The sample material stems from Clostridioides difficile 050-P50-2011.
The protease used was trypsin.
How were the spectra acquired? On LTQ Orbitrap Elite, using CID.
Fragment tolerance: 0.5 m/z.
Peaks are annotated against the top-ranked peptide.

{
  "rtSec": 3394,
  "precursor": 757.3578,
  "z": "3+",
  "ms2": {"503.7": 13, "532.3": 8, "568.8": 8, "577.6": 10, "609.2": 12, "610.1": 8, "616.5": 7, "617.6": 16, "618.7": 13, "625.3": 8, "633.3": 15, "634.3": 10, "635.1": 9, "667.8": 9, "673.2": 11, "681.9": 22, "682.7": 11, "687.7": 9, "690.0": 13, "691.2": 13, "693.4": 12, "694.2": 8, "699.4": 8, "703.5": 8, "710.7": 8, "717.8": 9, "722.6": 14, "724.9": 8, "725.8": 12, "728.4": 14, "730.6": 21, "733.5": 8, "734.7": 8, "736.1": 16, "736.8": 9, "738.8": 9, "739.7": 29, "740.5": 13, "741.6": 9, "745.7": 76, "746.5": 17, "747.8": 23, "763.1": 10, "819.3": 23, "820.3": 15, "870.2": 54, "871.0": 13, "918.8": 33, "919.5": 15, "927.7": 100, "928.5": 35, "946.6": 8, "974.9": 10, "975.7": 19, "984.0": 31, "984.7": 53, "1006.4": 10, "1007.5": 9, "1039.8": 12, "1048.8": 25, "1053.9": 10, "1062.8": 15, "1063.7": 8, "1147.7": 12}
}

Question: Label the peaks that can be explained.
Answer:
| m/z | ion |
|---|---|
| 617.6 | y5 |
| 745.7 | y6 |
| 577.6 | y9++ |
| 763.1 | y12++ |
| 870.2 | y14++ |
| 927.7 | y15++ |
| 984.0 | y16++ |
| 1048.8 | y17++ |
| 532.3 | b5 |
| 690.0 | b12++ |
| 1062.8 | b18++ |
| 918.8 | y15-H2O++ |
| 1006.4 | b17++ or y8 |

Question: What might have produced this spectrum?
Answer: {"SSELDTINKEFNM[Oxidation]QNENLK": 0.99}

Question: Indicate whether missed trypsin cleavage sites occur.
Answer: 1 missed, following K9.

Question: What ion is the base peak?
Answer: m/z 927.7: y15++, the last 15 residues (DTINKEFNMQNENLK), charge 2+.

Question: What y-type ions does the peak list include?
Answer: y5, y6, y9, y12, y14, y15, y16 and y17.